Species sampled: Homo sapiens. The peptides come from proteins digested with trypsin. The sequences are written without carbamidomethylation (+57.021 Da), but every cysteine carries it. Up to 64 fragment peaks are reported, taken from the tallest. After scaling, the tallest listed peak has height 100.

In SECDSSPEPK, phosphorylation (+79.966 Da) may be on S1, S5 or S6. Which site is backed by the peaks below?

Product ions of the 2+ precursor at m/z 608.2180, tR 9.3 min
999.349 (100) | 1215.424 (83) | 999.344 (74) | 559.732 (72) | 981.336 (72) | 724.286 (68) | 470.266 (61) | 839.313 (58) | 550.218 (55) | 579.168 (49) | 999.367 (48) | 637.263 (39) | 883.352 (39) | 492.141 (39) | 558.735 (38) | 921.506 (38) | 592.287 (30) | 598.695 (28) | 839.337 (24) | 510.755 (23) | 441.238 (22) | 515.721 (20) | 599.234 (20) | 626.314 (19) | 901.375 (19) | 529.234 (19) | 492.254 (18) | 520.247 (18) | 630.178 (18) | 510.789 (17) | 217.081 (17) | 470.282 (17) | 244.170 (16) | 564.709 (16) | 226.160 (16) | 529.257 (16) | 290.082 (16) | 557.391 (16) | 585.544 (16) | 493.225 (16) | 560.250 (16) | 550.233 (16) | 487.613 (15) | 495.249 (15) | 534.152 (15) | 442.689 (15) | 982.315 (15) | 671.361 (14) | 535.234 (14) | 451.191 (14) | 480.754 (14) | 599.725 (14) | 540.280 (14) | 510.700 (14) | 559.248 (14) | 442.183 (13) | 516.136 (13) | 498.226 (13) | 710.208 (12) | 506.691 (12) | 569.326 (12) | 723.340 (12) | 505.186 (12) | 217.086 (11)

b5 at 579.168 and y5 at 637.263 will fit S6 but will not fit S5. The assignment to S6 agrees with y6 at 724.286, y7 at 839.313 and y8 at 999.349, while the assignment to S1 does not. The site of modification is S6; the peptide is SECDSS[+79.9663]PEPK.

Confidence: secure, 98%
Annotation: y2 = 244.17; y4 = 470.27; y5 = 637.26; y6 = 724.29; y7 = 839.31; y8 = 999.35; y9^2 = 564.71; b2 = 217.08; b4 = 492.14; b5 = 579.17; y6-H3PO4 = 626.31; y8-H3PO4 = 901.38; y8-H2O = 981.34; y8-NH3 = 982.32; y8-H3PO4^2 = 451.19; y9-H3PO4^2 = 515.72; parent = 1215.42